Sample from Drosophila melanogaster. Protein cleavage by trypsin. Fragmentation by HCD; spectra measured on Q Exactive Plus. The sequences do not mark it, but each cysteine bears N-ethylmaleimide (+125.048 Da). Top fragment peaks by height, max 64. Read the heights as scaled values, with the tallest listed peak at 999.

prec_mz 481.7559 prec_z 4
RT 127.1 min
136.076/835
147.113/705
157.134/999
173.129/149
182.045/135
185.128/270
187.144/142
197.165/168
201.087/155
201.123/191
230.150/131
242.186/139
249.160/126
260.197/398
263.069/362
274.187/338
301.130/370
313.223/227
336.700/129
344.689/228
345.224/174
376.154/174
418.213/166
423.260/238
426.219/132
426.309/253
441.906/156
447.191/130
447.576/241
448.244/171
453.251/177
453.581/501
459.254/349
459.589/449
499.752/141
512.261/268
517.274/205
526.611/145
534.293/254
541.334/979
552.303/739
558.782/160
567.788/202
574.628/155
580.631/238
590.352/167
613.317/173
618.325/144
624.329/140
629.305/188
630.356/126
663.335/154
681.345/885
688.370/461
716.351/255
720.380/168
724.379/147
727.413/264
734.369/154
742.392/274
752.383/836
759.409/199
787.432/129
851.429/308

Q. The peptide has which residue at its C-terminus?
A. K (lysine).

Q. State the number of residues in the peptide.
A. 16 residues in total.

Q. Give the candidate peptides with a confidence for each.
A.
1. AIYHTLNLFNM[+15.9949]DVTKK - 99%

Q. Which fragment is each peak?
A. 136.076 = imm. Y, 147.113 = y1, 157.134 = a2, 185.128 = b2, 426.219 = y7++, 499.752 = y8++, 580.631 = y14+++, 590.352 = y5, 613.317 = y10++, 618.325 = y15+++, 720.380 = y12++, 787.432 = y7-CH4SO, 851.429 = y7
Further peaks fit a co-eluting peptide: KLAIDM[+15.9949]AEEYLK, 3+, precursor 480.59. Ions: 242.186 = b2, 260.197 = y2, 313.223 = b3, 423.260 = y3, 426.309 = b4, 541.334 = b5, 552.303 = y4, 681.345 = y5, 688.370 = b6, 752.383 = y6, 759.409 = b7